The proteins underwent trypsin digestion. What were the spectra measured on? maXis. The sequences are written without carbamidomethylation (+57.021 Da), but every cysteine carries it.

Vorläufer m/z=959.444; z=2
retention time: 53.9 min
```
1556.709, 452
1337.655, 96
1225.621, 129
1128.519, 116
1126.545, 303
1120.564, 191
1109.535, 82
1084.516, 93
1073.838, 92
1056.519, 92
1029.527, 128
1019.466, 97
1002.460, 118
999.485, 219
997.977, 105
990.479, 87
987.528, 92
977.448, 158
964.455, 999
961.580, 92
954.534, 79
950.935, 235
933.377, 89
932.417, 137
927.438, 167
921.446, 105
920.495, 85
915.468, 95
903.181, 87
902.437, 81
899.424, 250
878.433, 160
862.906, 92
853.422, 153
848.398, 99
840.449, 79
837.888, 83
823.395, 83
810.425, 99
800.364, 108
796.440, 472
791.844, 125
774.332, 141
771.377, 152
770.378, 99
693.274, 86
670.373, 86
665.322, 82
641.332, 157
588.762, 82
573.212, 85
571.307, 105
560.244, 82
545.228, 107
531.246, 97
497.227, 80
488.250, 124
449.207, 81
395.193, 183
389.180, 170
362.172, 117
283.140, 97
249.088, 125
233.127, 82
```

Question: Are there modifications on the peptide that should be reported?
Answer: Yes, the peptide is modified: oxidation on M1 and oxidation on M14.

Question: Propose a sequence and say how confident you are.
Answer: M[Oxidation]TLSEDVNLEEFVM[Oxidation]TK
Conf.: 99%

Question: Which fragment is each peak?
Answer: {"b2": 249.088, "b3": 362.172, "y3": 395.193, "b4": 449.207, "b5-H2O": 560.244, "y5": 641.332, "b6": 693.274, "y6": 770.378, "b7-H2O": 774.332, "y7": 899.424, "prec-CH4SO^2": 927.438, "prec-NH3^2": 950.935, "b9-NH3": 1002.460, "b9": 1019.466, "b10-CH4SO": 1084.516, "y9-NH3": 1109.535, "y9": 1126.545, "y10": 1225.621, "y13": 1556.709}

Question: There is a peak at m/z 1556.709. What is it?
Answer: m/z 1556.709 is due to y13, that is, the last 13 residues (SEDVNLEEFVMTK), charge 1+.

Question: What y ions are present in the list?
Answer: y3, y5, y6, y7, y9, y10 and y13.

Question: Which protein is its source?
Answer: 26S proteasome regulatory subunit 4 homolog A (RPT2A, Q9SZD4), residues 375 to 390.

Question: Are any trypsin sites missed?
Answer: No site was missed.